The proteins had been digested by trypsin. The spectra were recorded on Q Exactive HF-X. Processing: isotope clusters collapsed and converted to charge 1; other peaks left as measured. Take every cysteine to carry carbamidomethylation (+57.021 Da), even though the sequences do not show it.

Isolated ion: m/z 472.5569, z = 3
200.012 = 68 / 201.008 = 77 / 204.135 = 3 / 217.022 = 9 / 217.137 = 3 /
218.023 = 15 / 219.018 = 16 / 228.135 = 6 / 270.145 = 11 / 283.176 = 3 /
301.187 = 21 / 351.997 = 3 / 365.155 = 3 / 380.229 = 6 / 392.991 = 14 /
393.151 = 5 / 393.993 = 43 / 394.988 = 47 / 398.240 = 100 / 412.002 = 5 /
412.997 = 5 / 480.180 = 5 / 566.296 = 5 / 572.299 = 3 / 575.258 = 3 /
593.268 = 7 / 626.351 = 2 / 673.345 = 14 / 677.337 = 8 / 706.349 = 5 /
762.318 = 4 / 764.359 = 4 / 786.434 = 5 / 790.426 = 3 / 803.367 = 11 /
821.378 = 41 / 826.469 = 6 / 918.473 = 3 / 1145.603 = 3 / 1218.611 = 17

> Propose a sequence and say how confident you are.
VGS(+79.97)EHSLLDPPGK
Certainty: strong, 90%
Alternative assignments: VGSEHS(+79.97)LLDPPGK, very weak, 10%
Too few site-determining ions to place the modification firmly.

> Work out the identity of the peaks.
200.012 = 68 [unassigned] / 201.008 = 77 [unassigned] / 204.135 = 3 [y2+] / 217.022 = 9 [unassigned] / 217.137 = 3 [unassigned] /
218.023 = 15 [unassigned] / 219.018 = 16 [unassigned] / 228.135 = 6 [unassigned] / 270.145 = 11 [unassigned] / 283.176 = 3 [y3-H2O+] /
301.187 = 21 [y3+] / 351.997 = 3 [unassigned] / 365.155 = 3 [unassigned] / 380.229 = 6 [y4-H2O+] / 392.991 = 14 [unassigned] /
393.151 = 5 [unassigned] / 393.993 = 43 [unassigned] / 394.988 = 47 [unassigned] / 398.240 = 100 [y4+] / 412.002 = 5 [unassigned] /
412.997 = 5 [unassigned] / 480.180 = 5 [unassigned] / 566.296 = 5 [unassigned] / 572.299 = 3 [unassigned] / 575.258 = 3 [unassigned] /
593.268 = 7 [unassigned] / 626.351 = 2 [y6+] / 673.345 = 14 [unassigned] / 677.337 = 8 [unassigned] / 706.349 = 5 [unassigned] /
762.318 = 4 [unassigned] / 764.359 = 4 [unassigned] / 786.434 = 5 [unassigned] / 790.426 = 3 [unassigned] / 803.367 = 11 [unassigned] /
821.378 = 41 [unassigned] / 826.469 = 6 [y8+] / 918.473 = 3 [unassigned] / 1145.603 = 3 [unassigned] / 1218.611 = 17 [y12-H3PO4+]

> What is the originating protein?
Erbin (ERBIN, Q96RT1), residues 1177 to 1189.

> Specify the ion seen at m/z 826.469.
You are looking at y8+ at m/z 826.469, which corresponds to the last 8 residues (SLLDPPGK), charge 1+.

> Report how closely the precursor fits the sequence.
The deviation from the calculated m/z of 472.5571 is -0.3 ppm.

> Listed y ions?
y2, y3, y4, y6 and y8.